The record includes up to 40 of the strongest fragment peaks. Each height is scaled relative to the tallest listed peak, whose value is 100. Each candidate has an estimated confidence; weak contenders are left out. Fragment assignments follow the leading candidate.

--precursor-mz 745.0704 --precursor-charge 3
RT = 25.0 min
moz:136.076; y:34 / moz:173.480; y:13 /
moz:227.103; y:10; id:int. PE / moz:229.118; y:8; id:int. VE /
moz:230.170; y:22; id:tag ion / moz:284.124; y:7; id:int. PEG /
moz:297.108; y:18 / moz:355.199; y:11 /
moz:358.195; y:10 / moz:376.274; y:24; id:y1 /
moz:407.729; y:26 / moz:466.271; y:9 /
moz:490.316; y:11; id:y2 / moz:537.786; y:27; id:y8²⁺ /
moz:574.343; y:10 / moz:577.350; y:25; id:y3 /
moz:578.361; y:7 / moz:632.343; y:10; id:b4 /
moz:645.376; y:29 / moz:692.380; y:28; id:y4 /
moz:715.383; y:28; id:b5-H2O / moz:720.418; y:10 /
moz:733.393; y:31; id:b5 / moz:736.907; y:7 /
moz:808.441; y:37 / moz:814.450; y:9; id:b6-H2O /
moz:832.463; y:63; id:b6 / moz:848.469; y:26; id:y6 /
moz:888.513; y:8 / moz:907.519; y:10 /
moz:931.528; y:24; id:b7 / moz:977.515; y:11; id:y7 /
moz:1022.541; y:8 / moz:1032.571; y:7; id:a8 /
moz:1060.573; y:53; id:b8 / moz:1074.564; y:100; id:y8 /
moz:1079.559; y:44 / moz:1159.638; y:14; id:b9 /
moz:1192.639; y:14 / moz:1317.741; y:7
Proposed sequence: (tmt)-SDSLTVVEVPEGVDSNK(tmt)
Probability correct: 99%
Modified residues: a TMT 6/10/11-plex tag on the N-terminus and a TMT 6/10/11-plex tag on K17 | Formula: C90[13C]8H163N21[15N]2O35 | Monoisotopic mass: 2232.1891 Da | Precursor mass error: +0.1 ppm | Bonds covered: 12 of 16 | Order taken from the database: S1-L4, G12-V13

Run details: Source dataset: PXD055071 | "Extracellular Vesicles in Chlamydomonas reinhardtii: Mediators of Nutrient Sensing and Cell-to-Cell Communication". The analysed material came from Chlamydomonas reinhardtii. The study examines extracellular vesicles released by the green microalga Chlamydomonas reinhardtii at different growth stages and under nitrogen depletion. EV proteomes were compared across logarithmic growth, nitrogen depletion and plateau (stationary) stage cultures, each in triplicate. Conditions of this sample: material: extracellular vesicles from culture medium. The proteins were cleaved with trypsin. Acquisition: HCD on Orbitrap Fusion.